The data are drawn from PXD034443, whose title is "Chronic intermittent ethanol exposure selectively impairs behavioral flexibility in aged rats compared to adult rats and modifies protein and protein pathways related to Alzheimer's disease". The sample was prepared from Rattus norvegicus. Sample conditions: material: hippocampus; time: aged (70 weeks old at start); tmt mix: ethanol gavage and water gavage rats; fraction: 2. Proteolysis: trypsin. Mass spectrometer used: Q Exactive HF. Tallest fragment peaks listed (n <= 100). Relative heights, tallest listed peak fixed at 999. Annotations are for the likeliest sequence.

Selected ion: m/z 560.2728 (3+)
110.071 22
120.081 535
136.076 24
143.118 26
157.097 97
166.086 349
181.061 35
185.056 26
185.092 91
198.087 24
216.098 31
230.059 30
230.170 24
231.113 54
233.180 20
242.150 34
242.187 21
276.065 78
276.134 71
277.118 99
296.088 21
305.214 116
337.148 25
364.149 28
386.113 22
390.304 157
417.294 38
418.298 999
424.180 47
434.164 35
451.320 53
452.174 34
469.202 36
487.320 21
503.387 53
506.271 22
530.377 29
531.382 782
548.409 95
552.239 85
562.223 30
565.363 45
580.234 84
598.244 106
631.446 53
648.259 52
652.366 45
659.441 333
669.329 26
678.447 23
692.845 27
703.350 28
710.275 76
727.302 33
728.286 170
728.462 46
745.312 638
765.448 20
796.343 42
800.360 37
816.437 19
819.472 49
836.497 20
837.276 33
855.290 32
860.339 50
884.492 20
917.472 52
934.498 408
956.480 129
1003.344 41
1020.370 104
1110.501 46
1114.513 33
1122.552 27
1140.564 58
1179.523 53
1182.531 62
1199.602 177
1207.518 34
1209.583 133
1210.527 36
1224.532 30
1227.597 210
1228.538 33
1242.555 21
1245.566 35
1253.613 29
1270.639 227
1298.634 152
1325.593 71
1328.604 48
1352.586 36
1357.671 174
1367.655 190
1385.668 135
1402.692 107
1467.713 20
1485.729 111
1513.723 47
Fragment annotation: nothing assigned
Proposed sequence: unidentified
Measured neutral mass: 1677.797 Da